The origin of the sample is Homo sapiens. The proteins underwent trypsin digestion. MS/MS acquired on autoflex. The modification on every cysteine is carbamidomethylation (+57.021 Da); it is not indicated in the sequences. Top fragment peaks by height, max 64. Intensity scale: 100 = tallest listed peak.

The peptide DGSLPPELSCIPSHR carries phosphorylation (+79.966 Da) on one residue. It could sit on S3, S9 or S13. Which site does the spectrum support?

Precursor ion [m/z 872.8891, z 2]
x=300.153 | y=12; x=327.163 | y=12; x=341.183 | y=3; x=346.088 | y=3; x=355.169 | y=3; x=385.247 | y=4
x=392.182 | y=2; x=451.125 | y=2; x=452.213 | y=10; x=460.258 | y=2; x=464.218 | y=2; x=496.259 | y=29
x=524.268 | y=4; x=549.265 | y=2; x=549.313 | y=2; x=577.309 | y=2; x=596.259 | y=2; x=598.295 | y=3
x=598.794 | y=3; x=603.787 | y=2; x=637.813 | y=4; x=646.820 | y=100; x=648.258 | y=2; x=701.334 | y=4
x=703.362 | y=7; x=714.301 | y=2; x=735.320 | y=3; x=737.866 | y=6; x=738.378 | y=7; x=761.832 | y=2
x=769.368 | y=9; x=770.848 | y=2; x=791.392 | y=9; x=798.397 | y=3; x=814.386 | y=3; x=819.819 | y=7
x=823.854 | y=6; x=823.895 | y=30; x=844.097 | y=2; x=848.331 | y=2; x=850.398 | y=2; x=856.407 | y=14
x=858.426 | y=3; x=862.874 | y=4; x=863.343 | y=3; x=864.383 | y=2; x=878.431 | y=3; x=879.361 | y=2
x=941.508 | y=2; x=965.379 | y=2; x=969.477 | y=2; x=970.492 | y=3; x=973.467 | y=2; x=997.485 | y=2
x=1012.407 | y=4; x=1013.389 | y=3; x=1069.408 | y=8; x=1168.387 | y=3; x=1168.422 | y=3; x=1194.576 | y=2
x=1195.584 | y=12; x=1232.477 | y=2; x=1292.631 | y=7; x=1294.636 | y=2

The modified site is S3, giving DGS(+79.97)LPPELSCIPSHR. Agreement with y11^2 at 646.820, y7 at 856.407 and y10 at 1195.584 is found for S3 but not for S9. The observation of y4 at 496.259, y11^2 at 646.820 and y7 at 856.407 is consistent with S3 and inconsistent with S13.

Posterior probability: 0.99
Matched peaks: 452.21 b5-H3PO4 | 496.26 y4 | 524.27 internal-PPELS | 549.27 b6-H3PO4 | 598.30 y10^2 | 598.79 y10^2 M+1 | 637.81 y11-H2O^2 | 646.82 y11^2 | 703.36 y12^2 | 737.87 y13-H3PO4^2 | 769.37 y6 | 791.39 b8-H3PO4 | 823.90 precursor-H3PO4^2 | 856.41 y7 | 969.48 y8 | 1195.58 y10 | 1292.63 y11